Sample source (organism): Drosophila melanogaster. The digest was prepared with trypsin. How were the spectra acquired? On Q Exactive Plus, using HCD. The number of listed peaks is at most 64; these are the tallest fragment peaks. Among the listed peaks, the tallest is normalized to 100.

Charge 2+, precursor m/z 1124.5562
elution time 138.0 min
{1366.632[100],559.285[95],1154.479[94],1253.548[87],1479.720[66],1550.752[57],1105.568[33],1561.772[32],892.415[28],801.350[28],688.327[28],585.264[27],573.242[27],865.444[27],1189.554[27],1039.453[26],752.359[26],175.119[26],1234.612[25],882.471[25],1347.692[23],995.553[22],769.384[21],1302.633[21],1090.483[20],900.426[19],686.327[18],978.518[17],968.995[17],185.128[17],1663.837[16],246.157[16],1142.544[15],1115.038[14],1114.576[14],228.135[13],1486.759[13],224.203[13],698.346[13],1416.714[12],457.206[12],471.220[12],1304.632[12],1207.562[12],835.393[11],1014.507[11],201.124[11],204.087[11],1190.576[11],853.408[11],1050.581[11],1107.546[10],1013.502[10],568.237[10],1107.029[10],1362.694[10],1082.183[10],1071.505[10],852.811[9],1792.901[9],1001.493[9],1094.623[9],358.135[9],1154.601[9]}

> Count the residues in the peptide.
Length: 20 residues.

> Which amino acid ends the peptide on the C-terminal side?
R, arginine.

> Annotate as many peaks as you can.
m/z 175.119: y(1) +R
m/z 246.157: y(2) +A
m/z 559.285: y(5) +PSE
m/z 688.327: y(6) +E
m/z 835.393: y(7) +F
m/z 892.415: y(8) +G
m/z 1039.453: y(9) +M[Oxidation]
m/z 1154.479: y(10) +D
m/z 1253.548: y(11) +V
m/z 1366.632: y(12) +L
m/z 1479.720: y(13) +L
m/z 1550.752: y(14) +A
m/z 1663.837: y(15) +L
m/z 228.135: b(2) +IN
m/z 457.206: b(4) +ND
m/z 585.264: b(5) +Q
m/z 698.346: b(6) +L
m/z 769.384: b(7) +A
m/z 882.471: b(8) +L
m/z 995.553: b(9) +L
m/z 1094.623: b(10) +V
m/z 1090.483: y(10)-CH4SO
m/z 1189.554: y(11)-CH4SO
m/z 1302.633: y(12)-CH4SO
m/z 1486.759: y(14)-CH4SO
m/z 568.237: b(5)-NH3
m/z 752.359: b(7)-NH3
m/z 865.444: b(8)-NH3
m/z 978.518: b(9)-NH3
m/z 185.128: internal LA
m/z 358.135: internal NDQ
m/z 471.220: internal NDQL

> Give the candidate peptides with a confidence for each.
INNDQLALLVDM[Oxidation]GFEPSEAR (99%)

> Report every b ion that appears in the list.
b2, b4, b5, b6, b7, b8, b9 and b10.

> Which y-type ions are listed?
y1, y2, y5, y6, y7, y8, y9, y10, y11, y12, y13, y14 and y15.

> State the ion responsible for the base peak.
At m/z 1366.632: y(12), corresponding to the last 12 residues (LVDMGFEPSEAR), charge 1+.

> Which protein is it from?
LD38858p (Dmel\CG15445, Q9VRF3), residues 353 to 372.